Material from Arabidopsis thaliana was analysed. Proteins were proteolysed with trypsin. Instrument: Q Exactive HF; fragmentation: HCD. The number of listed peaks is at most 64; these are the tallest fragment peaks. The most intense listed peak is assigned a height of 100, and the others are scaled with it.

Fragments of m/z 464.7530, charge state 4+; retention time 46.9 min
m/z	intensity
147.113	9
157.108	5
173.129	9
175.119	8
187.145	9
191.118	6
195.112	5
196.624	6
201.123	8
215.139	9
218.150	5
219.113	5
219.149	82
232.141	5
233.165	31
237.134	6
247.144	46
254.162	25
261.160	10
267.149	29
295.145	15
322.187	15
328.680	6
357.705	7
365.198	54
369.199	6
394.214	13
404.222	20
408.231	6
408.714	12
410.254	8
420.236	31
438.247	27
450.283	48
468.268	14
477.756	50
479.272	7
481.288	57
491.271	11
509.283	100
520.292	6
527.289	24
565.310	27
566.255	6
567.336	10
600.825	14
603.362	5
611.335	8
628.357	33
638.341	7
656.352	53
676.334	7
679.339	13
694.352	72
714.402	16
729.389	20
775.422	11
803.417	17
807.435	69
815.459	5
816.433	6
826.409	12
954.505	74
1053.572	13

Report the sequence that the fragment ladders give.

The precursor ion at m/z 464.7530 carries charge 4+, so its neutral mass is 1854.983 Da.

We read the y series from the C-terminus, starting from water plus a proton (19.018):
y1 147.113: +128.095 = K
y3 450.283: +303.170 = possibly F + R (order not shown)
y4 565.310: +115.027 = D
y5 694.352: +129.042 = E
y6 807.435: +113.083 = L/I
y7 954.505: +147.070 = F
y8 1053.572: +99.067 = V
Whole peptide (MH+) minus the last y ion: 802.42 = an unresolved gap

b ladder, starting at 1.007 for a proton, read from the N-terminus:
b2 254.162: +253.155 = possibly P + R (order not shown)
b4 438.247: +184.085 = possibly P + S (order not shown)
b5 509.283: +71.036 = A
b6 656.352: +147.069 = F
b7 803.417: +147.065 = F

Together the steps give <gap 253.155><gap 184.085>AFFVFLED<gap 303.170>K, with each open stretch written as its mass. Any L could be I.

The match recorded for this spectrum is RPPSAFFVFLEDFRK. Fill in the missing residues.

Gap 253.155 -> RP (253.154)
Gap 184.085 -> PS (184.085)
Gap 303.170 -> FR (303.170)
Calculated mass 1854.978 Da; observed 1854.983 Da.

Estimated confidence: confident
Explained peaks:
  509.28 b5+
  219.15 internal FV-CO
  954.51 y7+
  694.35 y5+
  807.44 y6+
  481.29 a5+
  656.35 b6+
  477.76 y7++
  450.28 y3+
  247.14 internal FV
  628.36 a6+
  420.24 b4-H2O+
  233.17 internal FL-CO
  267.15 internal FF-CO
  565.31 y4+
  438.25 b4+
  254.16 b2+
  527.29 y8++
  404.22 y6++
  803.42 b7+
  295.15 internal FF
  600.83 y9++
  394.21 internal FFV
  1053.57 y8+
  775.42 a7+
  491.27 b5-H2O+
  261.16 internal FL
  147.11 y1+
  410.25 a4+
  638.34 b6-H2O+
  328.68 b6++
  237.13 b2-NH3+
  191.12 internal AF-CO
  219.11 internal AF
  195.11 internal PP